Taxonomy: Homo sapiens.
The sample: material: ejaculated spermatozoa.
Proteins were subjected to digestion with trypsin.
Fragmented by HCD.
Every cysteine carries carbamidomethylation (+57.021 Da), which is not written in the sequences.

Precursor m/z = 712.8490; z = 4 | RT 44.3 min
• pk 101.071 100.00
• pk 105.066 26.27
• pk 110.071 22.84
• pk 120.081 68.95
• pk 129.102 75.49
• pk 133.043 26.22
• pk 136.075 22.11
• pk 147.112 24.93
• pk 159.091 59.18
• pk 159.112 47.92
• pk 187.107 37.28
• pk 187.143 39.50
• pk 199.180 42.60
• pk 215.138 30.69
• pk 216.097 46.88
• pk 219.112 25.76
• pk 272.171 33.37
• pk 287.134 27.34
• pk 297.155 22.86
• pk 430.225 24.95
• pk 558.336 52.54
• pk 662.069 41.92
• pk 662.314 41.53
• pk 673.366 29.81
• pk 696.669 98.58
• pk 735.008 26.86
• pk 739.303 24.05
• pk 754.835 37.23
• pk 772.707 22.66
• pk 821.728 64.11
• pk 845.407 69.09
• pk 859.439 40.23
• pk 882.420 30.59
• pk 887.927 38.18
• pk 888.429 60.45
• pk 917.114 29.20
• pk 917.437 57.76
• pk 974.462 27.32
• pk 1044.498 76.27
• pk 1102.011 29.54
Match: VSQAFLDPSKEEKETNADWDGRPTK (0.99)
Modified residues: none | Chemical formula: C123H190N34O44 | Theoretical neutral mass: 2847.3675 Da | Precursor mass error: -0.2 ppm | Protein match: Fibrous sheath-interacting protein 2 (FSIP2, Q5CZC0) | Protein positions: 438-462 | Stretches of unproven order: Q3-A4, P8-T15, N16-A17, G21-T24
Fragment annotation: immonium Q 101.071, immonium F 120.081, y(1)-H2O 129.102, y(1) 147.112, immonium W 159.091, a(2) 159.112, b(2) 187.107, internal SQ 216.097, internal AF 219.112, internal SQA 287.134, b(3)-H2O 297.155, y(7)^2+ 430.225, y(5) 558.336, y(6) 673.366, y(18)^3+ 696.669, y(19)^3+ 735.008, y(20)^3+ 772.707, y(21)^3+ 821.728, b(15)^2+ 845.407, y(7) 859.439, y(24)^3+ 917.114, y(8) 974.462, y(18)^2+ 1044.498, y(19)^2+ 1102.011